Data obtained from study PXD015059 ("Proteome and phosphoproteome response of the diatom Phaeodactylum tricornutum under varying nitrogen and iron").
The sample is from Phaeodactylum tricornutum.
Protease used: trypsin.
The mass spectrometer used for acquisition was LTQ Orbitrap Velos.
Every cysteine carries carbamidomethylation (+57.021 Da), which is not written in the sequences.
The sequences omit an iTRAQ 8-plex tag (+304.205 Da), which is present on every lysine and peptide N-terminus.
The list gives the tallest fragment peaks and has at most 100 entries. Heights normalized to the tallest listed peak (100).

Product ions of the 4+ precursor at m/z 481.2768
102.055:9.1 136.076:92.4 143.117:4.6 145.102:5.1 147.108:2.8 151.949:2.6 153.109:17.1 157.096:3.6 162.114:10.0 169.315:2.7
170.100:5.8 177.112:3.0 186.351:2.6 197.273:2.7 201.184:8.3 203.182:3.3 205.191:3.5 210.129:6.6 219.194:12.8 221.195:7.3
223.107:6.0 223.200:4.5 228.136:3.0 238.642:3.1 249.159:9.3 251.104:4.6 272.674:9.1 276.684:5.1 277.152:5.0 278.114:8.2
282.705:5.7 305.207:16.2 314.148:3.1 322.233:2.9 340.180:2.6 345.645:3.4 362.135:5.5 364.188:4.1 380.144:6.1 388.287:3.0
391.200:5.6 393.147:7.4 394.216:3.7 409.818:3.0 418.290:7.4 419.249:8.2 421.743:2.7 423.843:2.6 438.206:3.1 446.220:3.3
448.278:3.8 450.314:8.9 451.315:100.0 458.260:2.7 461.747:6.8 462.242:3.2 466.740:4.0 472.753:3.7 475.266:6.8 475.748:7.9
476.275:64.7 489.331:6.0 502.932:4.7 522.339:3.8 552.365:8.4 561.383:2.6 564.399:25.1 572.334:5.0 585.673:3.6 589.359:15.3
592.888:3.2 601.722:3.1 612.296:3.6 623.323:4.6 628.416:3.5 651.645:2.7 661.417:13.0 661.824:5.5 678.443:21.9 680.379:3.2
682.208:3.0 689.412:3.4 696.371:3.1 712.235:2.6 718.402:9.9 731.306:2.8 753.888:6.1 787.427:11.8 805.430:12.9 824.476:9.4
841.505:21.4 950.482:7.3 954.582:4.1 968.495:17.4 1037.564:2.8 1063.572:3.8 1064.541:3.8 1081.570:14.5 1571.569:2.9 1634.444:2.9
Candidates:
#1 NGLESYLYNLK: 99%
Molecular formula: C74[13C]14H140N20[15N]2O25; Monoisotopic mass: 1921.0770 Da; Intensity explained: 62%; Bonds covered: 10 of 10; Organism: Phaeodactylum tricornutum
Marked peaks: y1 +K = 451.315, y2 +L = 564.399, y2++ = 282.705, y3 +N = 678.443, y4 +Y = 841.505, y5 +L = 954.582, b1 +N = 419.249, b2 +G = 476.275, b3 +L = 589.359, b4 +E = 718.402, b5 +S = 805.430, b6 +Y = 968.495, b7 +L = 1081.570, y3-NH3 = 661.417, y4-NH3 = 824.476, b2-H2O = 458.260, b3-NH3 = 572.334, b5-H2O = 787.427, b6-H2O = 950.482, b7-H2O = 1063.572, b7-NH3 = 1064.541, a2 = 448.278, internal SY-CO = 223.107, internal YL-CO = 249.159, internal SY = 251.104, internal YL = 277.152, internal YN = 278.114, internal ESY-H2O = 362.135, internal SYL = 364.188, internal ESY = 380.144, imm. E = 102.055, imm. Y = 136.076